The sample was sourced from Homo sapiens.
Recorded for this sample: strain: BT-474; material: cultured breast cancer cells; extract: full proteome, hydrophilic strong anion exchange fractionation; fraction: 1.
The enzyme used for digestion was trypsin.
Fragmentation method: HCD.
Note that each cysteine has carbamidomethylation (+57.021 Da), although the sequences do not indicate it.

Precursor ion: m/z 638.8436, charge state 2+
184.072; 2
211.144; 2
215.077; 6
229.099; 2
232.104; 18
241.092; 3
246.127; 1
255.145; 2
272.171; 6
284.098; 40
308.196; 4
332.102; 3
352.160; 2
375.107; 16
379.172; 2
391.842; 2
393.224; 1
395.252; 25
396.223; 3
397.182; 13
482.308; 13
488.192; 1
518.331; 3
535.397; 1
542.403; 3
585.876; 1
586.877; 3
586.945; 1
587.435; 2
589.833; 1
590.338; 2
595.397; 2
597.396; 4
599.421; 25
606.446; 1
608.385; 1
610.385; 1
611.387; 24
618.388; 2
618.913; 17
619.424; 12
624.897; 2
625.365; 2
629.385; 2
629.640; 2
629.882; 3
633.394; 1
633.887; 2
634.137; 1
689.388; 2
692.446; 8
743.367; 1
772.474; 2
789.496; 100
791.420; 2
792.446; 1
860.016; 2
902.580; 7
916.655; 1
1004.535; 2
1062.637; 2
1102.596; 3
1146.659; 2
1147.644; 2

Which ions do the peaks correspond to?
int(LP) at 211.144; b2 at 215.077; y2-NH3 at 255.145; y2 at 272.171; int(LPP) at 308.196; b3 at 375.107; y7^2+ at 395.252; y4 at 482.308; b4 at 488.192; int(PPLPL) at 518.331; y5 at 595.397; y6 at 692.446; y7-NH3 at 772.474; y7 at 789.496; y8 at 902.580

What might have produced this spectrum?
[+43.0058]-GNCLPPLPLPR [high, 99%]

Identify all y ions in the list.
y2, y4, y5, y6, y7 and y8.

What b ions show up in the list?
b2, b3 and b4.